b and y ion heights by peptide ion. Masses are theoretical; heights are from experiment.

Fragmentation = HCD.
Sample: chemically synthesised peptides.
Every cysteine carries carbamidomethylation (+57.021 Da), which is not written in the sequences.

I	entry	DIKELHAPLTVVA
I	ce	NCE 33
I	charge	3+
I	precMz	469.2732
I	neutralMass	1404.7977
m/z	int	Ion
189.123	100	y_2
229.118	35	b_2
288.192	1	y_3
357.213	5	b_3
368.703	27	b_6++
404.222	47	b_7++
452.748	26	b_8++
509.290	51	b_9++
559.814	52	b_10++
599.340	6	b_5
609.348	12	b_11++
736.399	18	b_6
807.436	62	b_7
904.489	2	b_8
1017.573	7	b_9
1118.620	9	b_10

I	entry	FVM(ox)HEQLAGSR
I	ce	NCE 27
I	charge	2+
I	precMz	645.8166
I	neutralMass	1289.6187
m/z	int	Ion
175.119	10	y_1
247.144	16	b_2
319.172	18	y_3
390.210	22	y_4
394.180	31	b_3
449.230	25	y_8++
503.294	15	y_5
522.748	100	y_9++
531.238	7	b_4
572.282	17	y_10++
631.352	31	y_6
660.281	15	b_5
760.395	38	y_7
788.340	6	b_6
897.454	68	y_8
901.424	6	b_7
1044.489	20	y_9

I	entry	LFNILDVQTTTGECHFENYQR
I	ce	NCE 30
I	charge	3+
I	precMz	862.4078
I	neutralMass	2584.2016
m/z	int	Ion
175.119	12	y_1
261.160	42	b_2
303.178	8	y_2
375.203	100	b_3
466.241	7	y_3
488.287	21	b_4
497.230	1	y_7++
577.246	5	y_8++
580.284	15	y_4
601.371	3	b_5
670.278	5	y_10++
709.326	14	y_5
716.398	3	b_6
720.802	10	y_11++
771.326	12	y_12++
821.849	24	y_13++
856.395	19	y_6
885.879	18	y_14++
935.413	21	y_15++
992.926	42	y_16++
1049.468	48	y_17++
1106.010	8	y_18++
1153.484	12	y_8
1163.032	10	y_19++
1236.566	2	y_20++
1282.527	4	y_9
1339.548	17	y_10
1440.596	13	y_11
1541.644	9	y_12
1642.691	8	y_13
1770.750	1	y_14

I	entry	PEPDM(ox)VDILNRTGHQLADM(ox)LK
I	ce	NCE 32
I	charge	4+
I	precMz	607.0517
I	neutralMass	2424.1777
m/z	int	Ion
147.113	55	y_1
227.103	97	b_2
260.197	20	y_2
407.232	25	y_3
514.763	9	y_9++
522.259	58	y_4
565.287	10	y_10++
580.974	12	y_15+++
593.296	43	y_5
635.316	10	b_17+++
700.359	27	y_12++
701.350	17	y_18+++
706.380	40	y_6
733.701	100	y_19+++
756.901	39	y_13++
813.443	26	y_14++
870.957	47	y_15++
920.491	21	y_16++
1051.522	14	y_18++

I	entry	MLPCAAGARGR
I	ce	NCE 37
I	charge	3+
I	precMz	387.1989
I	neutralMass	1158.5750
m/z	int	Ion
175.119	100	y_1
232.140	96	y_2
245.132	10	b_2
329.691	42	y_7++
409.706	100	y_8++
458.233	89	y_9++
516.300	9	y_5
573.252	12	b_5
587.337	26	y_6
658.374	10	y_7
818.405	23	y_8

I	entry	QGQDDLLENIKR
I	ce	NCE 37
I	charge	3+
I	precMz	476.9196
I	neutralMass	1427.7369
m/z	int	Ion
175.119	39	y_1
186.087	20	b_2
208.653	1	y_3++
265.674	6	y_4++
303.214	22	y_2
314.146	3	b_3
330.195	9	y_5++
386.737	23	y_6++
416.298	17	y_3
429.173	1	b_4
443.279	8	y_7++
500.793	3	y_8++
530.341	59	y_4
544.200	3	b_5
558.306	4	y_9++
657.284	1	b_6
659.383	100	y_5
772.468	45	y_6
885.552	6	y_7
1000.579	3	y_8
1115.605	4	y_9

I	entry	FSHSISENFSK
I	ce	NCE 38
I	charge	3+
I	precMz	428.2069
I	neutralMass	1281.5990
m/z	int	Ion
147.113	79	y_1
234.145	100	y_2
235.108	9	b_2
372.167	32	b_3
381.213	33	y_3
459.199	35	b_4
495.256	32	y_4
624.299	11	y_5
659.315	5	b_6
711.331	25	y_6
911.447	10	y_8

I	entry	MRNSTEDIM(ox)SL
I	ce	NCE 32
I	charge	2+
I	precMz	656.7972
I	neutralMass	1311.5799
m/z	int	Ion
132.102	9	y_1
219.134	33	y_2
288.149	3	b_2
360.161	1	b_6++
366.169	13	y_3
402.192	2	b_3
417.674	13	b_7++
474.216	6	b_8++
489.224	3	b_4
547.734	4	b_9++
590.271	5	b_5
719.314	12	b_6
834.341	100	b_7
947.425	52	b_8
1094.460	26	b_9
1181.493	3	b_10

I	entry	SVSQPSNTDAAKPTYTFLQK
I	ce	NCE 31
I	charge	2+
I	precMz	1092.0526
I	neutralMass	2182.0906
m/z	int	Ion
147.113	8	y_1
187.108	69	b_2
274.140	11	b_3
275.171	23	y_2
388.255	22	y_3
402.198	10	b_4
535.324	17	y_4
636.372	15	y_5
700.326	2	b_7
742.393	2	y_13++
799.415	14	y_14++
799.435	14	y_6
801.374	2	b_8
842.931	4	y_15++
891.457	82	y_16++
898.429	2	b_17++
900.483	4	y_7
916.401	2	b_9
987.438	5	b_10
997.535	100	y_8
999.002	12	y_18++
1058.475	3	b_11
1125.630	25	y_9
1186.570	2	b_12
1196.667	13	y_10
1267.704	20	y_11
1382.731	15	y_12
1483.779	12	y_13
1597.822	6	y_14
1684.854	7	y_15
1781.907	37	y_16

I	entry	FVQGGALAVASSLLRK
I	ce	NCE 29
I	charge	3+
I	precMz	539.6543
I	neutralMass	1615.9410
m/z	int	Ion
147.113	2	y_1
247.144	20	b_2
303.214	2	y_2
308.711	1	y_5++
352.227	2	y_6++
375.203	4	b_3
387.745	3	y_7++
416.298	2	y_3
432.224	1	b_4
437.279	4	y_8++
472.798	10	y_9++
529.340	7	y_10++
564.859	2	y_11++
593.369	8	y_12++
616.414	3	y_5
621.880	55	y_13++
673.367	1	b_7
685.909	100	y_14++
703.446	10	y_6
735.444	9	y_15++
744.404	3	b_8
774.483	18	y_7
843.472	1	b_9
873.552	10	y_8
944.589	10	y_9
1057.673	3	y_10
1185.731	1	y_12
1242.753	1	y_13

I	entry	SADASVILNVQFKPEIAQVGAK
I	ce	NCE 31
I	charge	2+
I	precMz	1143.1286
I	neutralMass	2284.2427
m/z	int	Ion
274.103	10	b_3
275.171	24	y_3
374.240	13	y_4
432.173	12	b_5
502.298	11	y_5
531.241	12	b_6
573.336	18	y_6
644.325	15	b_7
757.409	8	b_8
764.928	14	y_14++
821.470	16	y_15++
878.012	17	y_16++
912.515	100	y_9
970.520	14	b_10
1006.047	7	b_19++
1006.581	8	y_19++
1040.610	27	y_10
1187.678	23	y_11
1315.737	14	y_12
1528.848	26	y_14
1641.932	29	y_15
1755.016	17	y_16

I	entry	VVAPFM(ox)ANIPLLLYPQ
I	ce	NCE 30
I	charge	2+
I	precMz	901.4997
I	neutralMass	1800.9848
m/z	int	Ion
147.076	12	y_1
244.129	100	y_2
407.193	10	y_3
846.418	2	b_8
959.502	15	b_9
1169.639	7	b_11
1282.723	3	b_12